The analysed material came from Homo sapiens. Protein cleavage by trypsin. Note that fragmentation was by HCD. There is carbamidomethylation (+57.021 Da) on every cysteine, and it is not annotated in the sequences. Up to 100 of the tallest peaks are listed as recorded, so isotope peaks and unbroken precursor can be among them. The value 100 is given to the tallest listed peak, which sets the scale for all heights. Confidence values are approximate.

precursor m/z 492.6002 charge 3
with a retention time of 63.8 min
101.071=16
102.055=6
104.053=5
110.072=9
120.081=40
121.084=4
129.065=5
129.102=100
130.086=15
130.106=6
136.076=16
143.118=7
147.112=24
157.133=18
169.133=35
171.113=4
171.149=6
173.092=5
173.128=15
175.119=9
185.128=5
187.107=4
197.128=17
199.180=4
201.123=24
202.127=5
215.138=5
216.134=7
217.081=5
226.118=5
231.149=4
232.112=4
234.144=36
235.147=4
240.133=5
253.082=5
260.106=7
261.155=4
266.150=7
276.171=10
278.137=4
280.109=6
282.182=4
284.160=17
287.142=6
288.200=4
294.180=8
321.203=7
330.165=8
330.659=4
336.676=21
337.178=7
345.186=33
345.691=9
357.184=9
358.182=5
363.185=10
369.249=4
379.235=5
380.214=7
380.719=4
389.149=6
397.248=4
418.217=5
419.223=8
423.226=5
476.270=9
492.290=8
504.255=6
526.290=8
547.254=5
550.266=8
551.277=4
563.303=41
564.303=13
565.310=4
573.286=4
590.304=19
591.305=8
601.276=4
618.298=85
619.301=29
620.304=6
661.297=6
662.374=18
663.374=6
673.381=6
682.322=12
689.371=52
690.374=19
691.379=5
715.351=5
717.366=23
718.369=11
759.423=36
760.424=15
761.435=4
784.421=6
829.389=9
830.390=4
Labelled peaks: y1+ 147.112, y2+ 234.144, y3+ 363.185, y4+ 476.270, y5+ 563.303, y6+ 662.374, y7+ 759.423, y7++ 380.214, b3+ 357.184, b4+ 504.255, b5+ 618.298, b6+ 717.366, y1-H2O+ 129.102, y1-NH3+ 130.086, y2-H2O+ 216.134, b5-NH3+ 601.276, a2+ 173.092, a5+ 590.304, a6+ 689.371, int(PVS-H2O) 266.150, int(PVS) 284.160, int(SLE) 330.165, int(RFN) 418.217, imm E 102.055, imm F 120.081, imm F iso1 121.084, y1-H2O+ iso1 130.106, y2+ iso1 235.147, y7++ iso1 380.719, y5+ iso1 564.303, y5+ iso2 565.310, a5+ iso1 591.305, b5+ iso1 619.301, b5+ iso2 620.304, y6+ iso1 663.374, a6+ iso1 690.374, a6+ iso2 691.379, b6+ iso1 718.369, y7+ iso1 760.424, y7+ iso2 761.435
Proposed peptide: AERFNVPVSLESK
ID confidence: 99%
Modifications: none
Precursor mass error: +0.5 ppm
From protein: SAP domain-containing ribonucleoprotein (SARNP, P82979)
Residues: 107-119
Taxon: Homo sapiens
Observed mass: 1474.779 Da